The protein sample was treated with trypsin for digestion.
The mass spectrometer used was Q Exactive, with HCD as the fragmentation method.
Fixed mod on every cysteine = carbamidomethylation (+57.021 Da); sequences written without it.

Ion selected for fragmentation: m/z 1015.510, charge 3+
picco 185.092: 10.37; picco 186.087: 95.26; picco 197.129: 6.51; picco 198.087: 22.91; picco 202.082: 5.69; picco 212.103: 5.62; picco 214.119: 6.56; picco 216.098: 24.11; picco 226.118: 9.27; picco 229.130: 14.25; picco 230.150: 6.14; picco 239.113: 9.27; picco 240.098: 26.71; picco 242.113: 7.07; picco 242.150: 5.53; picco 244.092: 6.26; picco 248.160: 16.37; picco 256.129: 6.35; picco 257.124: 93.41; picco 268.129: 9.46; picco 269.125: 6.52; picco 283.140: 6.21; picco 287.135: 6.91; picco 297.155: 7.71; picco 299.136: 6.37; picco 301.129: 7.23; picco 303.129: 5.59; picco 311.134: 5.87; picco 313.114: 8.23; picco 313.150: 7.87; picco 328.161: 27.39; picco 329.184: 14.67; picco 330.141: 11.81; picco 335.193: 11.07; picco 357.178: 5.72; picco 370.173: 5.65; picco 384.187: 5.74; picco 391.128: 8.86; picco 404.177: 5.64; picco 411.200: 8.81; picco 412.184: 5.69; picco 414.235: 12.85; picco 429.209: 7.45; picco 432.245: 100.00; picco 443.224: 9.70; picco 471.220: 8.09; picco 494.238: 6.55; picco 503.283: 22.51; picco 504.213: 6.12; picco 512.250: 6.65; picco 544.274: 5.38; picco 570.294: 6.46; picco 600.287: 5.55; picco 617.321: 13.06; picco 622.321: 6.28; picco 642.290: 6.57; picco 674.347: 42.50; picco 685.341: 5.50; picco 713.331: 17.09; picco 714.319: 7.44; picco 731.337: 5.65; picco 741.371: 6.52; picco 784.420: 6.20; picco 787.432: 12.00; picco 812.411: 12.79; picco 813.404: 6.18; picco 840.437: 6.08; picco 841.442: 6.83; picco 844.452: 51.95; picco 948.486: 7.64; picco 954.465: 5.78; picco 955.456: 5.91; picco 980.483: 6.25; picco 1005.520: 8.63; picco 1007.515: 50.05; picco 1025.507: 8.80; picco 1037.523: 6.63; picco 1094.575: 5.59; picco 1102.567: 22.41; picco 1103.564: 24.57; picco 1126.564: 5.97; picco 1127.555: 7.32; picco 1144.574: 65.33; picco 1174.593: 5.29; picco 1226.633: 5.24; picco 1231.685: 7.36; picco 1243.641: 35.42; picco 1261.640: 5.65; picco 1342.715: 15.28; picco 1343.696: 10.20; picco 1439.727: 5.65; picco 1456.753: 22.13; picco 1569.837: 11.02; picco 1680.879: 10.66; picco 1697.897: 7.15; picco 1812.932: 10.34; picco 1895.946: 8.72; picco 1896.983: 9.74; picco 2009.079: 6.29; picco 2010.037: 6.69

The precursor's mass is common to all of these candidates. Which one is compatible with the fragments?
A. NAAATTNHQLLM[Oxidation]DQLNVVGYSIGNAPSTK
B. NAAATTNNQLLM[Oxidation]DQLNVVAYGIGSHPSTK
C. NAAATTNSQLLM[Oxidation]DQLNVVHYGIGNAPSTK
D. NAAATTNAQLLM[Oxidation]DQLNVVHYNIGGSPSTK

NAAATTNSQLLM[Oxidation]DQLNVVHYGIGNAPSTK, listed as C. For the b and y ions, the match counts are 13 for A, 8 for B, 23 for C and 8 for D.

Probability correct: 0.99
Explained peaks:
mz,ion
248.160,y2+
335.193,y3+
432.245,y4+
503.283,y5+
617.321,y6+
674.347,y7+
787.432,y8+
844.452,y9+
1007.515,y10+
1144.574,y11+
1243.641,y12+
622.321,y12++
1342.715,y13+
1456.753,y14+
1569.837,y15+
1697.897,y16+
1812.932,y17+
980.483,y18++
186.087,b2+
257.124,b3+
328.161,b4+
429.209,b5+
731.337,b8+
230.150,y2-H2O+
414.235,y4-H2O+
1126.564,y11-H2O+
1127.555,y11-NH3+
1439.727,y14-NH3+
1680.879,y16-NH3+
948.486,y18-CH4SO++
239.113,b3-H2O+
240.098,b3-NH3+
311.134,b4-NH3+
411.200,b5-H2O+
412.184,b5-NH3+
512.250,b6-H2O+
954.465,b10-H2O+
955.456,b10-NH3+
229.130,a3+
185.092,internal PS
198.087,internal TN-H2O
202.082,internal NS
214.119,internal NV
216.098,internal TN
242.150,internal QL
244.092,internal DQ
256.129,internal APS
283.140,internal NAP
301.129,internal HY
303.129,internal TNS
329.184,internal SQL
330.141,internal NSQ
357.178,internal DQL
370.173,internal NAPS
391.128,internal M[Oxidation]DQ
404.177,internal TTNS
443.224,internal NSQL
471.220,internal DQLN
504.213,internal LM[Oxidation]DQ